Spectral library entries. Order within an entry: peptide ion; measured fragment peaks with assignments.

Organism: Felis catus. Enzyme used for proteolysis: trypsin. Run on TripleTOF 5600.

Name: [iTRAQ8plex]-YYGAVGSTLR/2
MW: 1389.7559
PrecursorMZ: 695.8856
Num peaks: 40
143.105 50
175.117 151 y1
201.184 105
203.182 63
205.190 66
219.196 73
304.162 118
305.208 59
440.278 104 a1
468.275 246 b1
533.301 72 y5
631.344 64 b2
632.369 75 y6
703.419 46 y7
759.402 169 b4
760.429 160 y8
760.450 158
923.485 240 y9
923.520 293
1086.422 96
1086.517 99
1086.555 796
1086.586 508
1087.453 55
1087.542 195
1087.617 61
1169.553 53
1172.574 75
1172.603 61
1229.664 46
1242.637 51
1242.669 42
1243.621 89
1244.672 46
1244.701 59
1246.651 46
1246.690 48
1248.628 60
1390.640 147
1390.769 999
Reliability: almost certain, 99%

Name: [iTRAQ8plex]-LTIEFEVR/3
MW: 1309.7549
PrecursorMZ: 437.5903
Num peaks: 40
102.053 151 imm E
110.069 337
142.096 185
145.098 174
158.089 320 y1-NH3
175.117 796 y1
183.113 183
187.142 460 internal TI-CO
188.154 141
201.123 146
201.181 227
203.180 142
215.138 145 internal TI
231.108 297
243.137 144
249.120 471
257.163 260 y2-NH3
259.101 151
274.186 871 y2
277.114 303
303.202 145
305.203 245
305.205 440
351.164 200
385.224 161 y3-H2O
390.298 190 a1
403.230 336 y3
418.271 180
418.293 999 b1
451.318 221
475.315 222
501.305 164
501.331 830 b2-H2O
519.336 324 b2
519.360 189
550.284 260
550.305 411 y4
661.339 189 y5-H2O
679.350 758 y5
792.426 189 y6
Reliability: almost certain, 99%

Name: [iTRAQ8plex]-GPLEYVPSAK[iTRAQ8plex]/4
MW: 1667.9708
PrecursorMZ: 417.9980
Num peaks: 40
110.071 54
136.075 709 imm Y
139.085 71
141.092 52
143.098 74
143.108 66
145.108 107
147.111 72
149.115 62
153.108 223
157.097 160 internal PS-CO
167.081 93 internal PS-H2O
183.150 72
185.092 69 internal PS
201.182 307
203.182 124
205.189 112
219.195 205
221.192 92
235.143 80
243.136 63 internal LE
265.119 117
293.117 57
305.211 149 tag ion
362.232 999 b1
451.293 67
451.319 361 y1
522.356 164 y2
544.372 107 a3
572.372 249 b3
609.376 159
609.398 107 y3
619.368 66
673.415 121 a4
701.412 572 b4
702.438 57
706.431 68
706.440 101 y4
864.461 59
864.486 123 b5
Reliability: almost certain, 99%